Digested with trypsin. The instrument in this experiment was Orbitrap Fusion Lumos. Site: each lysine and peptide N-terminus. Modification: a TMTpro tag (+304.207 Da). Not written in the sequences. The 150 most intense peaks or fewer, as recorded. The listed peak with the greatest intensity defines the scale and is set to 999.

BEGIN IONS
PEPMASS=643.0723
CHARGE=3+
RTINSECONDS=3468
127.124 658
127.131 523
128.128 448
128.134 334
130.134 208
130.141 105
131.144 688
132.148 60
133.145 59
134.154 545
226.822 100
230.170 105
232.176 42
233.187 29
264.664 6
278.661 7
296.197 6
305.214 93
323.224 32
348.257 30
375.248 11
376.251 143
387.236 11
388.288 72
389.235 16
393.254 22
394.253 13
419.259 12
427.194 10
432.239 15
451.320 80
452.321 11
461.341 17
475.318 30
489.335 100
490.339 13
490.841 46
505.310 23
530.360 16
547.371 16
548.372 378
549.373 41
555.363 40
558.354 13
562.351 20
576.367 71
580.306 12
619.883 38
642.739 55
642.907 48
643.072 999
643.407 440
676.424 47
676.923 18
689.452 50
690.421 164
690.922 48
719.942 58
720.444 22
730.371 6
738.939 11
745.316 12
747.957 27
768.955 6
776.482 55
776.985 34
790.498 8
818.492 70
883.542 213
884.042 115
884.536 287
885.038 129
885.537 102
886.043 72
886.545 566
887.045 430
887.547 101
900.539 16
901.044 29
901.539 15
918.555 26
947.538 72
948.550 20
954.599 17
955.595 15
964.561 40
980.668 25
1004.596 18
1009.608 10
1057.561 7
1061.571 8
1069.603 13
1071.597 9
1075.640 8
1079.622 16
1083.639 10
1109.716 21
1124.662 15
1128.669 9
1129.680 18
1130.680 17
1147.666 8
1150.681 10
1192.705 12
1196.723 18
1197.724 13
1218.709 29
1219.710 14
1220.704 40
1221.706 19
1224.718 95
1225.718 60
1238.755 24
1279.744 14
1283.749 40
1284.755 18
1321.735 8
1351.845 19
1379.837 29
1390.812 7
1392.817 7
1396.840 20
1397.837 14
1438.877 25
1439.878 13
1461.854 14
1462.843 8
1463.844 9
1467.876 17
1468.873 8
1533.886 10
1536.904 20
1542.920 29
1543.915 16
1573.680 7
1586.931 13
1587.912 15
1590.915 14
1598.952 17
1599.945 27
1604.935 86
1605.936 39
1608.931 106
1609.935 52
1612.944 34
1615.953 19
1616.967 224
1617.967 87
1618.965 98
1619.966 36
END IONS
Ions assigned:
| m/z | ion |
|---|---|
| 451.320 | y1 +K |
| 548.372 | y2 +P |
| 980.668 | y3 +K |
| 490.841 | y3++ |
| 1109.716 | y4 +E |
| 555.363 | y4++ |
| 1238.755 | y5 +E |
| 619.883 | y5++ |
| 1351.845 | y6 +L |
| 676.424 | y6++ |
| 1438.877 | y7 +S |
| 719.942 | y7++ |
| 776.482 | y8++ +I |
| 376.251 | b1 +A |
| 489.335 | b2 +I |
| 576.367 | b3 +S |
| 689.452 | b4 +L |
| 818.492 | b5 +E |
| 947.538 | b6 +E |
| 1379.837 | b7 +K |
| 690.421 | b7++ |
| 530.360 | y2-H2O |
| 558.354 | b3-H2O |
| 348.257 | a1 |
| 461.341 | a2 |
| 790.498 | a5 |
| 643.072 | precursor+++ |
| 305.214 | intact tag |
| 127.124 | reporter |
| 127.131 | reporter |
| 128.128 | reporter |
| 128.134 | reporter |
| 130.134 | reporter |
| 130.141 | reporter |
| 131.144 | reporter |
| 132.148 | reporter |
| 133.145 | reporter |
| 134.154 | reporter |
| 452.321 | y1 isotope |
| 490.339 | b2 isotope |
| 549.373 | y2 isotope |
| 643.407 | precursor+++ isotope |
| 676.923 | y6++ isotope |
| 690.922 | b7++ isotope |
| 720.444 | y7++ isotope |
| 776.985 | y8++ isotope |
| 1439.878 | y7 isotope |
Peptide: AISLEEKPK
Assignment confidence: very strong
Modifications: only the fixed ones; Theoretical neutral mass: 1926.1971 Da; Mass error: -1.1 ppm; Share of listed intensity explained: 61%; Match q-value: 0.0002; Neutral mass: 1926.195 Da